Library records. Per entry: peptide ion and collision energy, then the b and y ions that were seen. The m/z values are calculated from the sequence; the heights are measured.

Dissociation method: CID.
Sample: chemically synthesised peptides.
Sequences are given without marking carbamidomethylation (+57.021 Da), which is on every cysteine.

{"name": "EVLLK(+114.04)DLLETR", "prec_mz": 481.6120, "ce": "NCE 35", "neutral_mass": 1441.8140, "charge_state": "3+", "ions": [[175.119,3,"y1"],[203.108,1,"y3++"],[229.118,5,"b2"],[259.650,17,"y4++"],[276.167,10,"y2"],[316.192,6,"y5++"],[342.202,2,"b3"],[373.706,11,"y6++"],[405.209,74,"y3"],[406.729,2,"b6++"],[455.286,4,"b4"],[463.271,6,"b7++"],[494.775,46,"y7++"],[518.293,100,"y4"],[519.813,4,"b8++"],[551.317,17,"y8++"],[584.335,7,"b9++"],[607.859,25,"y9++"],[631.377,4,"y5"],[697.424,2,"b5"],[746.404,5,"y6"]]}

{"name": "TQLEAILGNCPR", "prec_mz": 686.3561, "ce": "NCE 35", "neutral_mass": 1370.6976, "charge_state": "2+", "ions": [[230.114,6,"b2"],[272.172,13,"y2"],[343.198,4,"b3"],[432.202,20,"y3"],[472.240,6,"b4"],[515.261,1,"y9++"],[543.277,11,"b5"],[546.245,17,"y4"],[571.803,4,"y10++"],[603.267,100,"y5"],[656.361,31,"b6"],[716.351,52,"y6"],[769.445,51,"b7"],[826.467,11,"b8"],[829.435,19,"y7"],[900.472,15,"y8"],[940.510,11,"b9"],[1029.515,12,"y9"],[1100.541,19,"b10"],[1142.599,20,"y10"]]}

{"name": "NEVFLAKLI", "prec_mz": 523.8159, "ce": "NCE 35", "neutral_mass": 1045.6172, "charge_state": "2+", "ions": [[244.093,39,"b2"],[245.186,33,"y2"],[279.205,1,"y5++"],[343.161,68,"b3"],[373.281,29,"y3"],[401.727,11,"b7++"],[444.318,33,"y4"],[458.269,22,"b8++"],[466.794,25,"y8++"],[490.230,17,"b4"],[557.402,26,"y5"],[603.314,15,"b5"],[674.351,29,"b6"],[704.471,100,"y6"],[802.446,35,"b7"],[803.539,65,"y7"],[915.530,23,"b8"],[932.582,2,"y8"]]}

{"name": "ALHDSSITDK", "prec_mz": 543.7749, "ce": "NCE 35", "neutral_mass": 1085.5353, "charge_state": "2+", "ions": [[262.140,1,"y2"],[322.187,6,"b3"],[363.187,2,"y3"],[437.214,4,"b4"],[451.714,100,"y8++"],[508.256,6,"y9++"],[524.246,1,"b5"],[563.304,1,"y5"],[650.336,7,"y6"],[724.362,1,"b7"],[765.362,18,"y7"],[825.410,2,"b8"],[902.421,7,"y8"],[940.437,3,"b9"]]}

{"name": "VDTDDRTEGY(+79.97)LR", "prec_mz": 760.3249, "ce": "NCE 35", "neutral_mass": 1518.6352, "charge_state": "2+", "ions": [[288.203,2,"y2"],[316.150,1,"b3"],[487.726,28,"y7++"],[531.233,2,"y3"],[545.240,57,"y8++"],[588.254,18,"y4"],[602.753,4,"y9++"],[653.277,100,"y10++"],[673.269,2,"b11++"],[702.305,12,"b6"],[710.791,35,"y11++"],[717.297,7,"y5"],[803.353,3,"b7"],[818.344,7,"y6"],[932.396,10,"b8"],[974.445,4,"y7"],[989.417,2,"b9"],[1089.472,1,"y8"],[1232.447,2,"b10"],[1345.531,5,"b11"]]}

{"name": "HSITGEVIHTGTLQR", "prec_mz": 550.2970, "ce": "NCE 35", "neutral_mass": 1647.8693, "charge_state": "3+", "ions": [[225.098,7,"b2"],[338.182,1,"b3"],[406.722,17,"y7++"],[416.262,1,"y3"],[463.264,3,"y8++"],[487.756,12,"b9++"],[512.799,5,"y9++"],[517.309,3,"y4"],[538.280,100,"b10++"],[566.791,1,"b11++"],[574.331,18,"y5"],[605.831,3,"y11++"],[625.294,5,"b6"],[656.354,14,"y12++"],[675.378,27,"y6"],[712.896,32,"y13++"],[724.362,11,"b7"],[737.886,3,"b14++"],[756.412,41,"y14++"],[812.437,13,"y7"],[837.446,13,"b8"],[925.521,2,"y8"]]}

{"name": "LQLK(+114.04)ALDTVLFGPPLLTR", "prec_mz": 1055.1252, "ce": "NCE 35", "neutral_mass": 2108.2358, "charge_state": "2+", "ions": [[389.251,4,"y3"],[548.822,2,"b9++"],[556.845,2,"y10++"],[597.372,5,"b4"],[599.388,2,"y5"],[664.882,1,"y12++"],[668.409,6,"b5"],[678.898,3,"b11++"],[696.440,48,"y6"],[707.409,1,"b12++"],[753.462,100,"y7"],[755.935,2,"b13++"],[756.943,2,"y14++"],[781.493,7,"b6"],[804.461,1,"b14++"],[878.012,7,"y15++"],[896.520,14,"b7"],[900.530,47,"y8"],[917.545,3,"b16++"],[934.554,11,"y16++"],[968.069,5,"b17++"],[997.568,14,"b8"],[998.583,11,"y17++"],[1013.614,47,"y9"],[1096.636,22,"b9"],[1112.683,12,"y10"],[1209.720,20,"b10"],[1213.730,21,"y11"],[1328.757,21,"y12"],[1356.789,53,"b11"],[1413.810,27,"b12"],[1441.841,17,"y13"],[1510.863,2,"b13"],[1512.878,21,"y14"],[1721.000,1,"b15"],[1755.016,1,"y15"],[1834.084,3,"b16"],[1868.100,2,"y16"],[1935.131,3,"b17"]]}

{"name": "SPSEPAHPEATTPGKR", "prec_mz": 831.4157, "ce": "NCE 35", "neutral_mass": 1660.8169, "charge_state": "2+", "ions": [[401.167,2,"b4"],[457.288,7,"y4"],[478.762,2,"y9++"],[547.291,7,"y10++"],[558.336,2,"y5"],[569.257,2,"b6"],[631.336,44,"y12++"],[659.383,4,"y6"],[695.857,9,"y13++"],[706.315,20,"b7"],[730.421,19,"y7"],[739.373,32,"y14++"],[787.900,3,"y15++"],[859.463,3,"y8"],[932.411,3,"b9"],[956.516,100,"y9"],[1003.448,3,"b10"],[1093.575,13,"y10"],[1104.496,2,"b11"],[1164.612,4,"y11"],[1205.543,4,"b12"],[1261.665,20,"y12"],[1390.707,3,"y13"],[1477.739,3,"y14"],[1487.713,9,"b15"]]}

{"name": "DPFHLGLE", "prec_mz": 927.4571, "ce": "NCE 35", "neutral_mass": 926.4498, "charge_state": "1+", "ions": [[497.214,7,"b4"],[568.309,24,"y5"],[610.298,21,"b5"],[667.320,12,"b6"],[715.377,8,"y6"],[780.404,56,"b7"],[812.430,100,"y7"]]}

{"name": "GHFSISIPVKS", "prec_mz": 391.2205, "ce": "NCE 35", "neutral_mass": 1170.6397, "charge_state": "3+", "ions": [[215.637,50,"y4++"],[272.179,5,"y5++"],[315.156,3,"b6++"],[315.695,4,"y6++"],[333.213,4,"y3"],[371.698,82,"b7++"],[372.237,60,"y7++"],[429.188,1,"b4"],[430.266,100,"y4"],[533.806,3,"b10++"],[542.272,2,"b5"],[543.350,3,"y5"],[557.816,58,"y10++"],[629.304,11,"b6"],[630.382,4,"y6"],[742.388,13,"b7"],[743.466,5,"y7"]]}

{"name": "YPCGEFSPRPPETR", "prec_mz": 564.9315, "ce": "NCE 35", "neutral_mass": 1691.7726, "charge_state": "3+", "ions": [[261.123,11,"b2"],[276.167,50,"y2"],[421.154,17,"b3"],[426.738,8,"y7++"],[470.254,14,"y8++"],[478.175,53,"b4"],[543.788,33,"y9++"],[547.740,11,"b9++"],[599.315,8,"y5"],[607.218,6,"b5"],[608.309,14,"y10++"],[636.820,92,"y11++"],[709.314,58,"b12++"],[716.836,100,"y12++"],[754.286,3,"b6"],[765.362,61,"y13++"]]}